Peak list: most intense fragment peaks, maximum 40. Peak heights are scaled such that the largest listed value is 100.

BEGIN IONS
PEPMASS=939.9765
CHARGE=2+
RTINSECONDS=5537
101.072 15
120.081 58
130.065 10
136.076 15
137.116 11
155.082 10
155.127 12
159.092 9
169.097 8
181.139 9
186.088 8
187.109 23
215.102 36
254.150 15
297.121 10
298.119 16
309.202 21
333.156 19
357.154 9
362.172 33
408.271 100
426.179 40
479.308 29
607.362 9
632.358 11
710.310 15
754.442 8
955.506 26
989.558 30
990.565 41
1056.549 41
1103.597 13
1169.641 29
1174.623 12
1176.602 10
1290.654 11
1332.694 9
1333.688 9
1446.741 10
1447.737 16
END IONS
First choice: DVFANYLTSNFQAPGVK(+8) (prob. 0.99)
Mods: a heavy SILAC label on K17
Bond coverage: 12 of 16
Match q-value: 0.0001
Peak annotations: y1 at 155.127; y4 at 408.271; y5 at 479.308; y6 at 607.362; y7 at 754.442; y9 at 955.506; y10 at 1056.549; y11 at 1169.641; y12 at 1332.694; y13 at 1446.741; b2 at 215.102; b3 at 362.172; b6 at 710.310; y1-H2O at 137.116; a2 at 187.109; int(PG) at 155.082; int(AP) at 169.097; int(AN) at 186.088; int(PGV) at 254.150; int(FAN) at 333.156; imm(Q) at 101.072; imm(F) at 120.081; imm(Y) at 136.076; y12 13C at 1333.688; y13 13C at 1447.737

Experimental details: The origin of the sample is Homo sapiens. Sample conditions: strain: SNU-1; material: cells; health: stomach cancer; fraction: fraction 7. Enzyme: trypsin. Run on Q Exactive, fragmented with HCD.